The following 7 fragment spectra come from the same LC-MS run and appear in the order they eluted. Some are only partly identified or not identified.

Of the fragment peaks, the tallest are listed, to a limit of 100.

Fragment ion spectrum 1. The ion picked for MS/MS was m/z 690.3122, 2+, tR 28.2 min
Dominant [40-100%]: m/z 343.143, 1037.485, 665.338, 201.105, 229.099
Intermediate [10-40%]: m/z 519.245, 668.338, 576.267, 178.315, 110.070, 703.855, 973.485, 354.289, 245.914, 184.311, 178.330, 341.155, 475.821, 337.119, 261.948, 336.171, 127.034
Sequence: PMNPM(+15.99)GAPQVHQG
Probability correct: 80%
Competing matches: something unlisted - 20%
Precursor neutral mass: 1378.610 Da
Assignments: 110.070 (imm H), 201.105 (a2), 229.099 (b2), 341.155 (y3), 343.143 (b3), 519.245 (y10++), 576.267 (y11++), 665.338 (y6), 973.485 (y10-CH4SO), 1037.485 (y10)

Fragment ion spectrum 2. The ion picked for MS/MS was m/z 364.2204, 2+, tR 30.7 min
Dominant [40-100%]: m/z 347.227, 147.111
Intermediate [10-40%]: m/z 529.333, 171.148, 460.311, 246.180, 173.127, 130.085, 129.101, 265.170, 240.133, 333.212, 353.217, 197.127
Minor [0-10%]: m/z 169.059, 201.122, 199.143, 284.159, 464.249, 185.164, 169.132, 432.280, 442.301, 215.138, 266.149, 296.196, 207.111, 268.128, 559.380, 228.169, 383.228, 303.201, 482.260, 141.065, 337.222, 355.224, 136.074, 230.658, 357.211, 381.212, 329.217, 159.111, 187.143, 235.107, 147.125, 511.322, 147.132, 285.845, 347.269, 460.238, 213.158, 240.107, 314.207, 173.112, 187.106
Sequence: (-18.01)-EGVITVK
Probability correct: 75%
Competing matches: something unlisted - 25%
Precursor neutral mass: 726.426 Da
Assignments: 129.101 (y1-H2O), 130.085 (y1-NH3), 141.065 (a2), 147.111 (y1), 169.059 (b2), 173.127 (internal TV-CO), 185.164 (internal VI-CO), 187.143 (internal IT-CO), 197.127 (internal IT-H2O), 201.122 (internal TV), 213.158 (internal VI), 215.138 (internal IT), 228.169 (y2-H2O), 230.658 (y4++), 240.133 (a3), 246.180 (y2), 268.128 (b3), 296.196 (internal VIT-H2O), 314.207 (internal VIT), 329.217 (y3-H2O), 347.227 (y3), 353.217 (a4), 381.212 (b4), 442.301 (y4-H2O), 460.311 (y4), 464.249 (b5-H2O), 482.260 (b5), 559.380 (y5)

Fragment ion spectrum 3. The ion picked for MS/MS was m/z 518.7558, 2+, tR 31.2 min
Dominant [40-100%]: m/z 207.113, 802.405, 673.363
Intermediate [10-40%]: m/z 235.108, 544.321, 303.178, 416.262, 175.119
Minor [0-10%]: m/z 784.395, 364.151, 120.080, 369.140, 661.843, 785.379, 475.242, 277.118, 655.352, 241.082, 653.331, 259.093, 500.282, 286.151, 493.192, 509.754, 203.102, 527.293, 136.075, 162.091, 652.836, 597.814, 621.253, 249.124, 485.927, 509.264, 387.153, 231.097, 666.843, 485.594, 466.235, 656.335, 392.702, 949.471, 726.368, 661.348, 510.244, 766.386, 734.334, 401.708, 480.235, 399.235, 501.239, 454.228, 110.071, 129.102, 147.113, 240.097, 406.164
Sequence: SFEEQIQR
Probability correct: 99%
Modifications: none
Theoretical neutral mass: 1035.4985 Da
Error: -1.4 ppm
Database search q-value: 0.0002
Precursor neutral mass: 1035.497 Da
Assignments: 120.080 (imm F), 175.119 (y1), 207.113 (a2), 231.097 (internal EE-CO), 235.108 (b2), 241.082 (internal EE-H2O), 249.124 (internal FE-CO), 259.093 (internal EE), 277.118 (internal FE), 286.151 (y2-NH3), 303.178 (y2), 364.151 (b3), 369.140 (internal EEQ-H2O), 387.153 (internal EEQ), 392.702 (y6-H2O++), 399.235 (y3-NH3), 401.708 (y6++), 406.164 (internal FEE), 416.262 (y3), 466.235 (y7-H2O++), 475.242 (y7++), 493.192 (b4), 509.754 (p-H2O++), 510.244 (p-NH3++), 527.293 (y4-NH3), 544.321 (y4), 621.253 (b5), 655.352 (y5-H2O), 656.335 (y5-NH3), 673.363 (y5), 734.334 (b6), 784.395 (y6-H2O), 785.379 (y6-NH3), 802.405 (y6), 949.471 (y7)

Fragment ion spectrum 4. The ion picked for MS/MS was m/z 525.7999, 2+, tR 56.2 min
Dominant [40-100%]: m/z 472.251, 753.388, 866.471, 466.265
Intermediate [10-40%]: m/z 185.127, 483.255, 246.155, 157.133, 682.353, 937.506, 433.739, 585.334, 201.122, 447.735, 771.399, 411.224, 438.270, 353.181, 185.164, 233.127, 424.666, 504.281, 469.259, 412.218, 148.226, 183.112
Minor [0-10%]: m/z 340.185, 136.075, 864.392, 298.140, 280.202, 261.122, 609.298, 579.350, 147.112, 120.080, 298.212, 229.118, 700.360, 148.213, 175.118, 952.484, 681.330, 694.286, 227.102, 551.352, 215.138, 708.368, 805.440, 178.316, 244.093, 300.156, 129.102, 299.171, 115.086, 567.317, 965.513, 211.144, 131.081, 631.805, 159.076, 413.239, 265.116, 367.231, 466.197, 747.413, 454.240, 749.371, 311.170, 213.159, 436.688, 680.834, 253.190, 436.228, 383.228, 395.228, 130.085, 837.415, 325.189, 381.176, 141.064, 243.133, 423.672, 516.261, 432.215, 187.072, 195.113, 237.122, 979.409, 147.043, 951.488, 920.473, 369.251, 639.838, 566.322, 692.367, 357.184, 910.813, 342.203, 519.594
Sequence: LAIAD(-18.01)LPEAR
Probability correct: 90%
Modifications: dehydration on D5
Theoretical neutral mass: 1049.5869 Da
Error: -1.6 ppm
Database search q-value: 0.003
Precursor neutral mass: 1049.585 Da
Assignments: 157.133 (a2), 175.118 (y1), 185.127 (b2), 211.144 (internal LP), 227.102 (internal PE), 246.155 (y2), 280.202 (b3-H2O), 298.140 (internal PEA), 298.212 (b3), 340.185 (internal LPE), 353.181 (internal AIAD(-18.01)), 357.184 (y3-H2O), 369.251 (b4), 395.228 (internal IAD(-18.01)L), 411.224 (internal LPEA), 433.739 (y8++), 438.270 (a5), 454.240 (y4-H2O), 466.265 (b5), 469.259 (y9++), 472.251 (y4), 551.352 (a6), 567.317 (y5-H2O), 579.350 (b6), 585.334 (y5), 682.353 (y6), 753.388 (y7), 805.440 (b8), 866.471 (y8), 920.473 (y9-NH3), 937.506 (y9)

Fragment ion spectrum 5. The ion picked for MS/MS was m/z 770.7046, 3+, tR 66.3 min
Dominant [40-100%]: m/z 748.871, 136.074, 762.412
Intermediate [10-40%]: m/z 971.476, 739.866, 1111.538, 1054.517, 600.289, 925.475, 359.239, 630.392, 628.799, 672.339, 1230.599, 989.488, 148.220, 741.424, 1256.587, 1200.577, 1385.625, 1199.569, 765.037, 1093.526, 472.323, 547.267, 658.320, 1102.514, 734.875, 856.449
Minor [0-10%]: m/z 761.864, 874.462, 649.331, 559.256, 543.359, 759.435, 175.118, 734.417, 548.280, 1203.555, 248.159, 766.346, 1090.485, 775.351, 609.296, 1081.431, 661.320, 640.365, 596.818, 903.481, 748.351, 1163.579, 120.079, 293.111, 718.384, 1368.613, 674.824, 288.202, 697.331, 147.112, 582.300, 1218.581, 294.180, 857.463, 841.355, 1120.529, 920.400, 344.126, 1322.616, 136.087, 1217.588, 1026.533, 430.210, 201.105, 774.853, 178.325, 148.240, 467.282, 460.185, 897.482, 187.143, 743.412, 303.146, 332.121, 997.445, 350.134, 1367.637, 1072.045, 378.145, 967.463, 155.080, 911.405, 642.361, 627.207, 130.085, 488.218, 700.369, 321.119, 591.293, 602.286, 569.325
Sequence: none found
Precursor neutral mass: 2309.092 Da

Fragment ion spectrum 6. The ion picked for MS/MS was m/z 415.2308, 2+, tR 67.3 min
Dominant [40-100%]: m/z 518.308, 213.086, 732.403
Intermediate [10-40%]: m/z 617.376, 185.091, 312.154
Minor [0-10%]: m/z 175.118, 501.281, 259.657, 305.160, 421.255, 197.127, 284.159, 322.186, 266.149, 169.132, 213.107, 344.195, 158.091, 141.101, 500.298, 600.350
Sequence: PDVPVFR
Probability correct: 99%
Modifications: none
Theoretical neutral mass: 828.4494 Da
Error: -2.8 ppm
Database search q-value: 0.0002
Precursor neutral mass: 828.447 Da
Assignments: 158.091 (y1-NH3), 169.132 (internal VP-CO), 175.118 (y1), 185.091 (a2), 197.127 (internal VP), 213.086 (b2), 259.657 (y4++), 284.159 (a3), 305.160 (y2-NH3), 312.154 (b3), 322.186 (y2), 344.195 (internal PVF), 421.255 (y3), 500.298 (y4-H2O), 501.281 (y4-NH3), 518.308 (y4), 600.350 (y5-NH3), 617.376 (y5), 732.403 (y6)

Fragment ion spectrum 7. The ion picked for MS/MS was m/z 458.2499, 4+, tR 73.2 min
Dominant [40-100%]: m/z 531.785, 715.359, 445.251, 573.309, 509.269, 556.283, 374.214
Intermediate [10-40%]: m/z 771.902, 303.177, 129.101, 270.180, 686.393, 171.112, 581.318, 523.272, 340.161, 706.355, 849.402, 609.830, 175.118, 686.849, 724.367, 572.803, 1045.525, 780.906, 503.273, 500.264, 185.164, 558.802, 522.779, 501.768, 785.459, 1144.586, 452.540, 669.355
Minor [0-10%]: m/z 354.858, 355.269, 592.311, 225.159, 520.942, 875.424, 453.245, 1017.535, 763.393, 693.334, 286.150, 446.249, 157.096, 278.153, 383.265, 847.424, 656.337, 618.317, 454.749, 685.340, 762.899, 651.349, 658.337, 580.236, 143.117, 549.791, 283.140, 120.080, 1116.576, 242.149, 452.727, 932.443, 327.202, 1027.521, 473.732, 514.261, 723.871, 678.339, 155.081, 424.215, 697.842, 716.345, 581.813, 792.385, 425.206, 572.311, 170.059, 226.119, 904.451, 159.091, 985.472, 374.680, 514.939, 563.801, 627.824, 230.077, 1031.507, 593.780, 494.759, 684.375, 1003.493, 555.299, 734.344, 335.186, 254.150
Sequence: not identified
Precursor neutral mass: 1828.970 Da

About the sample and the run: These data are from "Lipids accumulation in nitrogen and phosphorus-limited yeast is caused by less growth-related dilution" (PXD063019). Species listed for the study: Yarrowia lipolytica and Rhodotorula toruloides. Sample details: strain: IFO0880; material: cells; method: label-free data-dependent acquisition, Orbitrap Fusion Lumos. The protease used was trypsin. Fragmentation was carried out by HCD.